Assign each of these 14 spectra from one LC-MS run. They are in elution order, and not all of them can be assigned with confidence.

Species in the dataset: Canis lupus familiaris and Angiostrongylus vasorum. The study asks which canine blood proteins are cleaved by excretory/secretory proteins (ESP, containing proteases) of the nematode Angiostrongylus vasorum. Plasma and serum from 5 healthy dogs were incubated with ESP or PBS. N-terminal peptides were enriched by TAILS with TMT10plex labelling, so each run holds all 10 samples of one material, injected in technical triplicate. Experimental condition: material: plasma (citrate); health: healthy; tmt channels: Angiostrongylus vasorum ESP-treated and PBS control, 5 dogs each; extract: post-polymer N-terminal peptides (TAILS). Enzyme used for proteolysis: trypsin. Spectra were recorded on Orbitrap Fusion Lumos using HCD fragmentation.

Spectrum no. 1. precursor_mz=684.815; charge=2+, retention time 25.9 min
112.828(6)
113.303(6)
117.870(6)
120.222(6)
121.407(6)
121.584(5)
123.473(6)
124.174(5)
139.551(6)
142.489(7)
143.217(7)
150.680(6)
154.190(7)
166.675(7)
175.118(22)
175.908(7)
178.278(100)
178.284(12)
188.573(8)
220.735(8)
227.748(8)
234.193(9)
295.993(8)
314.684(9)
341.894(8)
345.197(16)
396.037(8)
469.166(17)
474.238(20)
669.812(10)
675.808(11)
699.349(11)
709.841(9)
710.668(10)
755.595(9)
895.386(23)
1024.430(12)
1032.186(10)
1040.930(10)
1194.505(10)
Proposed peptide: [+229.1629]-DEDFQESNR
Confidence: doubtful, 35%
Measured neutral mass: 1367.615 Da
Explained peaks: y1 = 175.118, b1 = 345.197, b2 = 474.238, prec-H2O 2+ = 675.808, y7 = 895.386, y8 = 1024.430, b8 = 1194.505

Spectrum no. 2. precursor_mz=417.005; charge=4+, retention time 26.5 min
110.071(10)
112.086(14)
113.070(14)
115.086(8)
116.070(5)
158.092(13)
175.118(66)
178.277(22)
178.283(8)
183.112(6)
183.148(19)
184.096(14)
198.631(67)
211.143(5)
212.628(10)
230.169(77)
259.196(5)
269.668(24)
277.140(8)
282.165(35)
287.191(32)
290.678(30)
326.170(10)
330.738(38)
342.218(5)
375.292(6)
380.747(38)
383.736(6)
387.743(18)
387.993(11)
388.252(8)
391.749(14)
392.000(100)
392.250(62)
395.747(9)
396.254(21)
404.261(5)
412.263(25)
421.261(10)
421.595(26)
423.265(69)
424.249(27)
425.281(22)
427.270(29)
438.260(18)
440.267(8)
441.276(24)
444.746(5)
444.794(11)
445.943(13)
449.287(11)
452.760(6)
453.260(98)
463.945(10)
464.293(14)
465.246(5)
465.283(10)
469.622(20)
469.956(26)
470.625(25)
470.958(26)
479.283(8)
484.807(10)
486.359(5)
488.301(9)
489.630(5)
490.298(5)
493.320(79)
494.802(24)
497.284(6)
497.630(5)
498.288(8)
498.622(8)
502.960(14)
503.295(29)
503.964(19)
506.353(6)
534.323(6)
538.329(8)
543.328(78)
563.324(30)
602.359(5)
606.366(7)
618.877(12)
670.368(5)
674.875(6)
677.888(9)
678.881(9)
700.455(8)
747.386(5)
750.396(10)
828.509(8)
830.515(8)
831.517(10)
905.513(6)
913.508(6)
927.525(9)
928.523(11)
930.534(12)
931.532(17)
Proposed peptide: [+229.1629]-GHRPLDK[+229.1629]K[+100.0160]R
Confidence: fairly confident, 90%
Calculated monoisotopic mass: 1663.9888 Da
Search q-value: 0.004
Measured neutral mass: 1663.991 Da
Explained peaks: immonium H = 110.071, immonium R-NH3 = 112.086, y1-NH3 = 158.092, y1 = 175.118, b2 2+ = 212.628, tag ion = 230.169, a1 = 259.196, b3-NH3 2+ = 282.165, b1 = 287.191, b3 2+ = 290.678, int PLD = 326.170, y3 2+ = 380.747, b5 2+ = 395.747, a2 = 396.254, b7 3+ = 421.595, b2 = 424.249, y4 2+ = 438.260, b6-NH3 2+ = 444.746, b6 2+ = 453.260, y5 2+ = 494.802, b8 3+ = 497.630, y6-H2O 2+ = 534.323, y6 2+ = 543.328, b3-NH3 = 563.324, b6 = 905.513

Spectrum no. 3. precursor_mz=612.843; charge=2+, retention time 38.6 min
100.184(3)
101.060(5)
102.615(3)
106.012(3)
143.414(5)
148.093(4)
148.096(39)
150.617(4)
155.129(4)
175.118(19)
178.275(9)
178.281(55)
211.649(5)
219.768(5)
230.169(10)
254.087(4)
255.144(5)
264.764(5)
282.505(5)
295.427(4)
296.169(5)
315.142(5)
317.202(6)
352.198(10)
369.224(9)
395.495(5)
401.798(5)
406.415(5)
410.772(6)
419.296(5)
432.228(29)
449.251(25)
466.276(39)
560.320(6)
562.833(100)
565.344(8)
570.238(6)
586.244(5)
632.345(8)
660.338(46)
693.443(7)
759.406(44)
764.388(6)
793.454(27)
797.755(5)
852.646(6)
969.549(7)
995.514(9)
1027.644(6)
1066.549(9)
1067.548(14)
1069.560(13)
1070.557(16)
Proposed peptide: [+229.1629]-SDK[+100.0160]VPPPR
Confidence: fairly confident, 90%
Calculated monoisotopic mass: 1223.6713 Da
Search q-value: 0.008
From protein: Fibronectin (FN1, Q28275)
Location: 868-875
Measured neutral mass: 1223.671 Da
Explained peaks: y1 = 175.118, tag ion = 230.169, y2-NH3 = 255.144, b1 = 317.202, y3-NH3 = 352.198, y3 = 369.224, b2 = 432.228, y4-NH3 = 449.251, y4 = 466.276, y5 = 565.344, a3 = 632.345, b3 = 660.338, b4 = 759.406, y6 = 793.454

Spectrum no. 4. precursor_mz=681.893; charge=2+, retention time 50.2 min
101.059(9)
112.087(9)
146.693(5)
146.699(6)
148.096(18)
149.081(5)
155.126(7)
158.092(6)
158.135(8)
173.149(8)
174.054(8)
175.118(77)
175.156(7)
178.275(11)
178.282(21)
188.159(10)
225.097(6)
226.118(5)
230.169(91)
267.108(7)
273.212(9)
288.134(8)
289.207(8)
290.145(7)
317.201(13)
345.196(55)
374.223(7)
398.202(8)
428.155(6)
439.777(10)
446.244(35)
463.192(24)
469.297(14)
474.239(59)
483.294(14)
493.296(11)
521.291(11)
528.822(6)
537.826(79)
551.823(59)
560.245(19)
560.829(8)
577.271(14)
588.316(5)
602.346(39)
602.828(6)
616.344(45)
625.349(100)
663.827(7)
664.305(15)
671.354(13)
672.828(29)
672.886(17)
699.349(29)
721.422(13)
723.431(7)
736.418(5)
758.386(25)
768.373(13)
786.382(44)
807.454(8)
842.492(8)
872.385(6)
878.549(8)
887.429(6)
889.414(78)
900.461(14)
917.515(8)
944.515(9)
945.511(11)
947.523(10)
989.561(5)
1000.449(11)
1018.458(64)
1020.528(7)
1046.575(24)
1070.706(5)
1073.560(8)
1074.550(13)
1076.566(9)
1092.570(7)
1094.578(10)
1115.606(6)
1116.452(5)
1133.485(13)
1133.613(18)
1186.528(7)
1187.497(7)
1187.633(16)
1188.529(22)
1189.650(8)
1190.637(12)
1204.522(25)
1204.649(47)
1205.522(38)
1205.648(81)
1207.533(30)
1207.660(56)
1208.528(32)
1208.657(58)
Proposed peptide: [+229.1629]-SGFK[+229.1629]SHEL
Confidence: leaning, 80%
Measured neutral mass: 1361.771 Da
Explained peaks: tag ion = 230.169, a1 = 289.207, b1 = 317.201, b2 = 374.223, y3 = 398.202, b4 2+ = 439.777, b5 2+ = 483.294, a3 = 493.296, b3 = 521.291, b6 2+ = 551.823, b7 2+ = 616.344, prec-H2O 2+ = 672.886, y5 = 842.492, b4 = 878.549, y6 = 989.561, y7 = 1046.575

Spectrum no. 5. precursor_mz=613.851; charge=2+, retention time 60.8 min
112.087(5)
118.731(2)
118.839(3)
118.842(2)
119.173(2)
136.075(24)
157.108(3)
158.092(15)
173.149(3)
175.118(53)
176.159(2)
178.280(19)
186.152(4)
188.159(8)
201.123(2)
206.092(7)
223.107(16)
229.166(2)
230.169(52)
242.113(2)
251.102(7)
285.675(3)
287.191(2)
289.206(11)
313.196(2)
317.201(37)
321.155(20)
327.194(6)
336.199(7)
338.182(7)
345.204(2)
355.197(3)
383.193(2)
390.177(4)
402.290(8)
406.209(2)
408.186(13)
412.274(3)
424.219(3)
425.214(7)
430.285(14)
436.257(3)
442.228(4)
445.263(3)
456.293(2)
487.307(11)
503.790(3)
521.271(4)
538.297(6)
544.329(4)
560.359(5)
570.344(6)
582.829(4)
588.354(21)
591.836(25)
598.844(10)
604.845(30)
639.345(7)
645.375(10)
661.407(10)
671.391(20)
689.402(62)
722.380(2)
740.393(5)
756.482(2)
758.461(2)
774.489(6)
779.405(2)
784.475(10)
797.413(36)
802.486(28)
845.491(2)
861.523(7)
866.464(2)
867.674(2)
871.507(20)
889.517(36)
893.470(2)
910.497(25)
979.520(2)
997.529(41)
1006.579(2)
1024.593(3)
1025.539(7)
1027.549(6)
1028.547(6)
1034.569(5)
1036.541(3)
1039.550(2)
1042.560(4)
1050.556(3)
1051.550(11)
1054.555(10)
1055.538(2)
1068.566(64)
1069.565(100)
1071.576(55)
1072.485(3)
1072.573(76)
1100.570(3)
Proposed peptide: [+229.1629]-SIGTTLSYR
Confidence: confident, 99%
Calculated monoisotopic mass: 1225.6869 Da
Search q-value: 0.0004
Measured neutral mass: 1225.687 Da
Explained peaks: immonium R-NH3 = 112.087, immonium Y = 136.075, y1-H2O = 157.108, y1-NH3 = 158.092, y1 = 175.118, int LS = 201.123, int SY-CO = 223.107, tag ion = 230.169, int SY = 251.102, a1 = 289.206, b1 = 317.201, y2-NH3 = 321.155, y2 = 338.182, a2 = 402.290, y3-NH3 = 408.186, b2-H2O = 412.274, y3 = 425.214, b2 = 430.285, b3 = 487.307, y4-NH3 = 521.271, y4 = 538.297, a4 = 560.359, b4-H2O = 570.344, b4 = 588.354, prec-H2O 2+ = 604.845, y5 = 639.345, a5 = 661.407, b5-H2O = 671.391, b5 = 689.402, y6-H2O = 722.380, y6 = 740.393, a6 = 774.489, y7-H2O = 779.405, b6-H2O = 784.475, y7 = 797.413, b6 = 802.486, a7 = 861.523, b7-H2O = 871.507, b7 = 889.517, y8-NH3 = 893.470, y8 = 910.497, b8-H2O = 1034.569

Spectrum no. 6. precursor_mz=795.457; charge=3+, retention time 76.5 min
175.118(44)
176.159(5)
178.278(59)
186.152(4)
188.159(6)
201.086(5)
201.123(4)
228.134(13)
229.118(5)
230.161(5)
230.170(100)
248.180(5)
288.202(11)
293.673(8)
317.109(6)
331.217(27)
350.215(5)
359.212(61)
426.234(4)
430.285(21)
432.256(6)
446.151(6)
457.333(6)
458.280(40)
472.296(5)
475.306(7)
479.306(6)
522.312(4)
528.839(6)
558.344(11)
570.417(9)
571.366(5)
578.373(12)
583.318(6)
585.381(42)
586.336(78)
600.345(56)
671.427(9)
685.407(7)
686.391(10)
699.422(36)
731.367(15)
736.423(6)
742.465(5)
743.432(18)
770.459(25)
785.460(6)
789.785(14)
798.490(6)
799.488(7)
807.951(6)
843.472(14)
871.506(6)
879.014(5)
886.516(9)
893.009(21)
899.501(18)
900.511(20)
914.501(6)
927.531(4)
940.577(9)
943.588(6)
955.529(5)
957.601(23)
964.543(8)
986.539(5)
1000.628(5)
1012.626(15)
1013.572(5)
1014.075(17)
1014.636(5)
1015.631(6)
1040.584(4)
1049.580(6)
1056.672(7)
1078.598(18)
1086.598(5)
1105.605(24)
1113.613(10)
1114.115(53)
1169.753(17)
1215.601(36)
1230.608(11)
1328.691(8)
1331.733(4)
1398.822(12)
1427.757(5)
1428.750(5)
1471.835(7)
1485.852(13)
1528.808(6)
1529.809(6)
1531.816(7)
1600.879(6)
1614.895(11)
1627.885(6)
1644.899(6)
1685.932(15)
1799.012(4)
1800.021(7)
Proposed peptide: [+229.1629]-EVQLAESGGDLVK[+229.1629]PAGSLR
Confidence: leaning, 75%
Measured neutral mass: 2383.349 Da
Explained peaks: y1 = 175.118, int AE = 201.086, int SL = 201.123, int VQ = 228.134, int DL = 229.118, tag ion = 230.170, y2 = 288.202, int SGGD = 317.109, a1 = 331.217, b1 = 359.212, int PAGSL = 426.234, a2 = 430.285, y4 = 432.256, int VK[+229.1629] = 457.333, b2 = 458.280, y7 2+ = 479.306, y8 2+ = 528.839, a3 = 558.344, int LVK[+229.1629] = 570.417, y6-NH3 = 583.318, y9 2+ = 585.381, b3 = 586.336, y6 = 600.345, a4 = 671.427, b4 = 699.422, a5 = 742.465, y13 2+ = 743.432, b5 = 770.459, prec-NH3 3+ = 789.785, y14 2+ = 807.951, y15 2+ = 843.472, a6 = 871.506, b13 2+ = 893.009, b6 = 899.501, b6 isotope = 900.511, y7-NH3 = 940.577, y17-NH3 2+ = 955.529, y7 = 957.601, b7 = 986.539, y18 2+ = 1013.572, y8 = 1056.672, y9 = 1169.753, b10 = 1215.601, b11 = 1328.691, y12 = 1398.822, b12 = 1427.757, b12 isotope = 1428.750, y13 = 1485.852, y14 = 1614.895, y15 = 1685.932, y16 = 1799.012, y16 isotope = 1800.021

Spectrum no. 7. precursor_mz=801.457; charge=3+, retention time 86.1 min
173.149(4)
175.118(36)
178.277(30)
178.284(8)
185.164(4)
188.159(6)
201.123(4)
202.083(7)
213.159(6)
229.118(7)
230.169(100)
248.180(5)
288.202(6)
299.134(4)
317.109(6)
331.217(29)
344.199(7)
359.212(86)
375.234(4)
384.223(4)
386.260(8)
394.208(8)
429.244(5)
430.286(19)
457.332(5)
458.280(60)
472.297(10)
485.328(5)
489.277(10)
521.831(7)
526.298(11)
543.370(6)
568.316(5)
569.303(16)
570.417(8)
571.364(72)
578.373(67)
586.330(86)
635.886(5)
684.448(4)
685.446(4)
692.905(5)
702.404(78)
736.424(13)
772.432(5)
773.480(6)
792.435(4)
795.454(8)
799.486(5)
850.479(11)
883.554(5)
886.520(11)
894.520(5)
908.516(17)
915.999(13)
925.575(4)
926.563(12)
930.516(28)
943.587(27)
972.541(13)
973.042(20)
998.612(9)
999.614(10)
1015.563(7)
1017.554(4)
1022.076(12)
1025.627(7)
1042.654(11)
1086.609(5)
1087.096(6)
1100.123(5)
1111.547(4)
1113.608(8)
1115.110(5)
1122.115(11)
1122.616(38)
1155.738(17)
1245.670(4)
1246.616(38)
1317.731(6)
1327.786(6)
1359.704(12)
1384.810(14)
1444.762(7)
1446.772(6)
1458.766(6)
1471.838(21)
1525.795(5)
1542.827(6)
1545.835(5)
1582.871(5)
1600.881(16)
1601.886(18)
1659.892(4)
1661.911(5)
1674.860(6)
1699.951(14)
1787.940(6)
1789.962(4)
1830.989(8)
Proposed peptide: [+229.1629]-VEK[+100.0160]ISMLDK[+229.1629]IYIHPR as its M+2 isotope
Confidence: fairly confident, 85%
Calculated monoisotopic mass: 2399.3652 Da
From protein: Prothrombin (F2, P00735)
Location: 441-455
Measured neutral mass: 2401.349 Da (M+2 peak)
Explained peaks: y1 = 175.118, a2 = 430.286, b2 = 458.280, y7 2+ = 578.373, y8 2+ = 635.886, y11-H2O 2+ = 792.435, b4 = 799.486, b5 = 886.520, b6 = 1017.554, b7-NH3 = 1113.608, y7 = 1155.738, b8 = 1245.670, y11 = 1601.886

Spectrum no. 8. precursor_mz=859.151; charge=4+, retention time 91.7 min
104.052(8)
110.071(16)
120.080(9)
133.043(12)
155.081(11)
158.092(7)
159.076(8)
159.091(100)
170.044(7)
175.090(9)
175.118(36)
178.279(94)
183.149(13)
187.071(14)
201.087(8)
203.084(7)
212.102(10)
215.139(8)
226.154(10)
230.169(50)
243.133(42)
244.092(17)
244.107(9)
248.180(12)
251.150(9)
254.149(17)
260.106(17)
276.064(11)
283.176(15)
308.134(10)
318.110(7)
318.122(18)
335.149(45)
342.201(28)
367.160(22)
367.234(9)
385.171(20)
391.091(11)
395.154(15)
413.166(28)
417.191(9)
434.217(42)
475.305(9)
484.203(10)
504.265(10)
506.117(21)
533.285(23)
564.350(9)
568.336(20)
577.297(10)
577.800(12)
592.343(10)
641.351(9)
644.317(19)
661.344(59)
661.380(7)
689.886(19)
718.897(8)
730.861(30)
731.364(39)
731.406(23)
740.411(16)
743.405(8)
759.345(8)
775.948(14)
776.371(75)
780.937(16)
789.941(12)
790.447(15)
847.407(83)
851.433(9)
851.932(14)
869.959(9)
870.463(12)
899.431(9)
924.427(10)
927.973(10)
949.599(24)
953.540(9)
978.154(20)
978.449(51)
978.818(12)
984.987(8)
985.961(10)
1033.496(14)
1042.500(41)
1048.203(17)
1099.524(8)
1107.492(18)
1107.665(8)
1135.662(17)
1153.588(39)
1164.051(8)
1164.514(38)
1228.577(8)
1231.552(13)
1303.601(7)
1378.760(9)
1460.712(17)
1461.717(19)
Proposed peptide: LEVLHK[+229.1629]GEWGTVC[+57.0215]DDDWGEMADQVVC[+57.0215]R
Confidence: confident, 99%
Calculated monoisotopic mass: 3432.5740 Da
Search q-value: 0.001
From protein: Apoptosis inhibitor of macrophage (CD5L, W8VYQ1)
Location: 249-275
Measured neutral mass: 3432.575 Da
Explained peaks: immonium M = 104.052, immonium H = 110.071, immonium C(cam) = 133.043, y1-NH3 = 158.092, int GT = 159.076, immonium W = 159.091, int MA-CO = 175.090, y1 = 175.118, int GE = 187.071, int MA = 203.084, a2 = 215.139, tag ion = 230.169, b2 = 243.133, int DQ = 244.092, int WG = 244.107, int LH = 251.150, int VC[+57.0215] = 260.106, int C[+57.0215]D = 276.064, int GEM = 318.110, y2-NH3 = 318.122, y2 = 335.149, b3 = 342.201, int C[+57.0215]DD = 391.091, y3-NH3 = 417.191, y3 = 434.217, b6 2+ = 475.305, int C[+57.0215]DDD = 506.117, y4 = 533.285, a5 = 564.350, b8 2+ = 568.336, b5 = 592.343, y5-NH3 = 644.317, y5 = 661.344, b9 2+ = 661.380, b10 2+ = 689.886, b11-H2O 2+ = 731.406, b11 2+ = 740.411, y6-NH3 = 759.345, y6 = 776.371, b12-H2O 2+ = 780.937, b12 2+ = 789.941, b12 2+ isotope = 790.447, y7 = 847.407, b13 2+ = 869.959, b13 2+ isotope = 870.463, b6 = 949.599, y8 = 978.449, b15 2+ = 984.987, b16-H2O 2+ = 1033.496, b16 2+ = 1042.500, y9 = 1107.492, a8 = 1107.665, b8 = 1135.662, b18 2+ = 1164.051, y10 = 1164.514, b19 2+ = 1228.577, b10 = 1378.760

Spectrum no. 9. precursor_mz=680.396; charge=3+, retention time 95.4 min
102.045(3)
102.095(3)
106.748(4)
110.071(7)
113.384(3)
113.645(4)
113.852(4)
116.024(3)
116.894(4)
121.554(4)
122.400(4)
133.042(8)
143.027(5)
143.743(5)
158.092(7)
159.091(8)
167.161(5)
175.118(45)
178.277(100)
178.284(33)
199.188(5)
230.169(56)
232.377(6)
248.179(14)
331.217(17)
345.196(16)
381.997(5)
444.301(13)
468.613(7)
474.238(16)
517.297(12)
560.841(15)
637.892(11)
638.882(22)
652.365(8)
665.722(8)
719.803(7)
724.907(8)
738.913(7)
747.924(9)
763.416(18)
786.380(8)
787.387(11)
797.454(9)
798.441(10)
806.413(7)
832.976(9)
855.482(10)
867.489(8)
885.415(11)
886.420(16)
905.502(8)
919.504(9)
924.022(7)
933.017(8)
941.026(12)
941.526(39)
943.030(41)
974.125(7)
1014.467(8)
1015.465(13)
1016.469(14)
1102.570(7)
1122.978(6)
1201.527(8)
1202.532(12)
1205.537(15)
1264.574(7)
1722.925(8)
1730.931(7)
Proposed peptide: [+229.1629]-TLFGDK[+229.1629]LC[+57.0215]TVASLR
Confidence: confident, 99%
Calculated monoisotopic mass: 2038.1651 Da
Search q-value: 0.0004
From protein: Albumin (ALB, P49822)
Location: 92-105
Measured neutral mass: 2038.166 Da
Explained peaks: immonium C(cam) = 133.042, y1-NH3 = 158.092, y1 = 175.118, tag ion = 230.169, b1 = 331.217, b2 = 444.301, int LC[+57.0215]TV = 474.238, b6 2+ = 560.841, y9 2+ = 638.882, y11 2+ = 724.907, b9-H2O 2+ = 738.913, b9 2+ = 747.924, b5 = 763.416, b10 2+ = 797.454, y12 2+ = 798.441, y7 = 806.413, b11 2+ = 832.976, b12-H2O 2+ = 867.489, y8 = 919.504, b13-H2O 2+ = 924.022

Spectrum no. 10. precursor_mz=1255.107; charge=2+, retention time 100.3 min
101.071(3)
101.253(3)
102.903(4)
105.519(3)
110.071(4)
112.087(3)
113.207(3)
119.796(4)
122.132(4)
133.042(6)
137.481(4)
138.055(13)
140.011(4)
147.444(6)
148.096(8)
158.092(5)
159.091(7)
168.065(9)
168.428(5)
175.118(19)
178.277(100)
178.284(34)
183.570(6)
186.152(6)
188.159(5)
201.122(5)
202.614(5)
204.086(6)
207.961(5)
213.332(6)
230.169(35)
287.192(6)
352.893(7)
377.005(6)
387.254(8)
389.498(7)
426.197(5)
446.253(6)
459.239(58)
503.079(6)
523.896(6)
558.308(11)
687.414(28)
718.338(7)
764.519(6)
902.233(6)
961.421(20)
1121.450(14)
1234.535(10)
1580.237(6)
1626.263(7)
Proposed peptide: [+229.1629]-GGDVC[+57.0215]QDC[+57.0215]IQMITDIQTAVR
Confidence: fairly confident, 90%
Calculated monoisotopic mass: 2508.1974 Da
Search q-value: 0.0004
Measured neutral mass: 2508.199 Da
Explained peaks: immonium Q = 101.071, immonium R-NH3 = 112.087, immonium C(cam) = 133.042, y1-NH3 = 158.092, y1 = 175.118, tag ion = 230.169, b1 = 287.192, b3 = 459.239, b4 = 558.308, y6 = 687.414, b5 = 718.338, b7 = 961.421, b8 = 1121.450, b9 = 1234.535

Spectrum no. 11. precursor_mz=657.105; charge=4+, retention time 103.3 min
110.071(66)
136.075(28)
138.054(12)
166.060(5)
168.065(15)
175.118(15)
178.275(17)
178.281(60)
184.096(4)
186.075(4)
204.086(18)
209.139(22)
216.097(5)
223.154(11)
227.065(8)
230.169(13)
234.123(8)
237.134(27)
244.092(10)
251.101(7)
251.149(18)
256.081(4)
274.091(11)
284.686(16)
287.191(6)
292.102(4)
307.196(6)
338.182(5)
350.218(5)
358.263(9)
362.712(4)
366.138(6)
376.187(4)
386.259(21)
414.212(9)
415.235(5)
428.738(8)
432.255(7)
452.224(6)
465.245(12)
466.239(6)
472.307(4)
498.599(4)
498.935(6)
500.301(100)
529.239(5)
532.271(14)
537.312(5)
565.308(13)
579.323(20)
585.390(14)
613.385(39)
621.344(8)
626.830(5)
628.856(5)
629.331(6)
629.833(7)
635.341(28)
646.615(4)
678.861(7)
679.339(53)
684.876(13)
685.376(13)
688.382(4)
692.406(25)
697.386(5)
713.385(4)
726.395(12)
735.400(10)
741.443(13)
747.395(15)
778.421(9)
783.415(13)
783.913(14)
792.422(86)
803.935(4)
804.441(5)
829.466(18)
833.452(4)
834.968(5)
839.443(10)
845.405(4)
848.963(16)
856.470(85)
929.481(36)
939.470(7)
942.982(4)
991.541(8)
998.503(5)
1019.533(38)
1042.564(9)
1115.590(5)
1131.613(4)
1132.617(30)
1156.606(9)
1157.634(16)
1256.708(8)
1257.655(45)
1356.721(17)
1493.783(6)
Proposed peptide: [+229.1629]-GVNLQDYLHVTNIHLFK[+100.0160]ER
Confidence: fairly confident, 85%
Calculated monoisotopic mass: 2624.3914 Da
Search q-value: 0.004
Measured neutral mass: 2624.391 Da
Explained peaks: immonium H = 110.071, immonium Y = 136.075, y1 = 175.118, int HV-CO = 209.139, int TN = 216.097, int LH-CO = 223.154, tag ion = 230.169, int HV = 237.134, int QD = 244.092, int LH = 251.149, b1 = 287.191, int HVT = 338.182, int LHV = 350.218, a2 = 358.263, int FK[+100.0160] = 376.187, b2 = 386.259, int YLH = 414.212, int HVTN = 452.224, y6 2+ = 465.245, int TNIH = 466.239, a3 = 472.307, y11 3+ = 498.599, y11 3+ isotope = 498.935, b3 = 500.301, int DYLH = 529.239, y3 = 532.271, a4 = 585.390, b4 = 613.385, b9-NH3 2+ = 626.830, y9 2+ = 629.331, y9 2+ isotope = 629.833, b9 2+ = 635.341, y10 2+ = 678.861, y4 = 679.339, b10 2+ = 684.876, b10 2+ isotope = 685.376, b11-H2O 2+ = 726.395, b11 2+ = 735.400, b5 = 741.443, y11 2+ = 747.395, b12-H2O 2+ = 783.415, b12-NH3 2+ = 783.913, y5 = 792.422, y12 2+ = 803.935, y12 2+ isotope = 804.441, b6-NH3 = 839.443, b13 2+ = 848.963, b6 = 856.470, y6 = 929.481, y14 2+ = 942.982, a7 = 991.541, y15-NH3 2+ = 998.503, b7 = 1019.533, y7 = 1042.564, b8-NH3 = 1115.590, b8 = 1132.617, y8 = 1156.606, y9 = 1257.655, y10 = 1356.721, y11 = 1493.783

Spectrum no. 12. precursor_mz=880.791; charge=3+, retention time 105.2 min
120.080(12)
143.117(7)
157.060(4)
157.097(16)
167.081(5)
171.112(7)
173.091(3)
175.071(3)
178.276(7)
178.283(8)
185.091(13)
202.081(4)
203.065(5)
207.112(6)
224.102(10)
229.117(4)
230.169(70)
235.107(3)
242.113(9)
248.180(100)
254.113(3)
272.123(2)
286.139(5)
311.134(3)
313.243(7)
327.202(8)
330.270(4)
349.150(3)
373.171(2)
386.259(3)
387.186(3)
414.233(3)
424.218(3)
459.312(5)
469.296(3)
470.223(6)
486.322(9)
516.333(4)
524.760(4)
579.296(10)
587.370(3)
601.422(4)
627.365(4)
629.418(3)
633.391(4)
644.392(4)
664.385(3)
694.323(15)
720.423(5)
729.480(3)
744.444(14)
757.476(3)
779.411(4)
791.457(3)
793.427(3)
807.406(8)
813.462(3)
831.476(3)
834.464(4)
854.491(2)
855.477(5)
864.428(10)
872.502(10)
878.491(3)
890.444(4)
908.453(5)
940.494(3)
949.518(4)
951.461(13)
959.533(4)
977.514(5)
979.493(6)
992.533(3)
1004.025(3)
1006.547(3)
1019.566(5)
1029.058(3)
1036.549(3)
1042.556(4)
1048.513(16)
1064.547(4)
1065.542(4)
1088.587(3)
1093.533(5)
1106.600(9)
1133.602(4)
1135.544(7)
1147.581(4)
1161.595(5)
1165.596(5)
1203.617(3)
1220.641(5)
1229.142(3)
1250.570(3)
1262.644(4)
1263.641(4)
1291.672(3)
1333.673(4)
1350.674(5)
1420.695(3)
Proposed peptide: [+229.1629]-AIQAAHDAVAQEGQC[+57.0215]RVDDK[+229.1629]
Confidence: tentative, 40%
Close rivals: [+229.1629]-PDRQTVM[+15.9949]FSATFPRAMEALAR (doubtful, 5%)
Measured neutral mass: 2639.351 Da
Explained peaks (first sequence): tag ion = 230.169, b15 2+ = 890.444, b9-H2O = 1088.587, b9 = 1106.600, y19-H2O 2+ = 1161.595

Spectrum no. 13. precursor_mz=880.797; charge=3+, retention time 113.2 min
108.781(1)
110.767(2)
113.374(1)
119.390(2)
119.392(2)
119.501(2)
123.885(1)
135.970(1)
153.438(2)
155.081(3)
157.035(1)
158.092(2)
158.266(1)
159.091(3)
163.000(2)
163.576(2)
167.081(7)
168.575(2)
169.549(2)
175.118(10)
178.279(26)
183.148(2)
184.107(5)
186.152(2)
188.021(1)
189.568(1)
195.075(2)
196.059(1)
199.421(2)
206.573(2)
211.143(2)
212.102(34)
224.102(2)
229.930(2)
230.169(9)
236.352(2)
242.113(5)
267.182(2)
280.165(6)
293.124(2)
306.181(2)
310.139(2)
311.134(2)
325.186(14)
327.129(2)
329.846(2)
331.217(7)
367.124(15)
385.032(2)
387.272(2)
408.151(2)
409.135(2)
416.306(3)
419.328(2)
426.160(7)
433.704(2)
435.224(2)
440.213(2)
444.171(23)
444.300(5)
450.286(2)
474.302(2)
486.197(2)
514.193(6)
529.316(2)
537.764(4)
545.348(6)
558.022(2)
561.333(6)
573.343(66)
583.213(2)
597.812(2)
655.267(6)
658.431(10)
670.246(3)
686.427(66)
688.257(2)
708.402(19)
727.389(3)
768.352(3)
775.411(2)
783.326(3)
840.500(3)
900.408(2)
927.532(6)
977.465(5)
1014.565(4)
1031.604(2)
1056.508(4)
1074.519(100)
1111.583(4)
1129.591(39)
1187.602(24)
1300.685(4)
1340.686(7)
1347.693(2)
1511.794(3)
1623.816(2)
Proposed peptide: [+229.1629]-TLEIPGSSDPNIIPD[-18.0106]GDFSSLVR
Confidence: tentative, 45%
Close rivals: [+229.1629]-TLEIPGSSDPNIIPDGD[-18.0106]FSSLVR (tentative, 45%)
Measured neutral mass: 2639.369 Da
Explained peaks (first sequence): int PG = 155.081, y1-NH3 = 158.092, int PD[-18.0106]-CO = 167.081, y1 = 175.118, int IP-CO = 183.148, int PN-CO = 184.107, int PD[-18.0106] = 195.075, int IP = 211.143, int PN = 212.102, int PGS-H2O = 224.102, tag ion = 230.169, int PGS = 242.113, int PNI = 325.186, int DPN = 327.129, b1 = 331.217, int PD[-18.0106]GD = 367.124, y3 = 387.272, a2 = 416.306, int FSSL = 435.224, int DPNI = 440.213, int PGSSD = 444.171, b2 = 444.300, y4 = 474.302, int PD[-18.0106]GDF = 514.193, y10 2+ = 537.764, a3 = 545.348, y5 = 561.333, b3 = 573.343, a4 = 658.431, b4 = 686.427, y6 = 708.402, b6 = 840.500, b7 = 927.532, y9 = 977.465, b8 = 1014.565, y10-H2O = 1056.508, y10 = 1074.519, b9-H2O = 1111.583, b9 = 1129.591, y11 = 1187.602, y12 = 1300.685, b11 = 1340.686, y14 = 1511.794

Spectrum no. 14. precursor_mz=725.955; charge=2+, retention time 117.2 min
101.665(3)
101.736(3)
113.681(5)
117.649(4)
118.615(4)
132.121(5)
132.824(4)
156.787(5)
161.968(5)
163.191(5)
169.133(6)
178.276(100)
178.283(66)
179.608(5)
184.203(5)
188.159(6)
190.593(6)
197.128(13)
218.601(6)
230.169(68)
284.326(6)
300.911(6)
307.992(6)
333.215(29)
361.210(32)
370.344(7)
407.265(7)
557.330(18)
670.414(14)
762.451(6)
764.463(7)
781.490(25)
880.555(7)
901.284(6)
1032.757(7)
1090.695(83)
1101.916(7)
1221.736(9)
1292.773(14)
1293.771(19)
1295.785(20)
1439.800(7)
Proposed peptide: [+229.1629]-MPVLPLPVLSR
Confidence: leaning, 65%
Measured neutral mass: 1449.895 Da
Explained peaks: tag ion = 230.169, a1 = 333.215, b1 = 361.210, int PVLP = 407.265, b3 = 557.330, b4 = 670.414, y7-NH3 = 764.463, y7 = 781.490, b6 = 880.555, y10 = 1090.695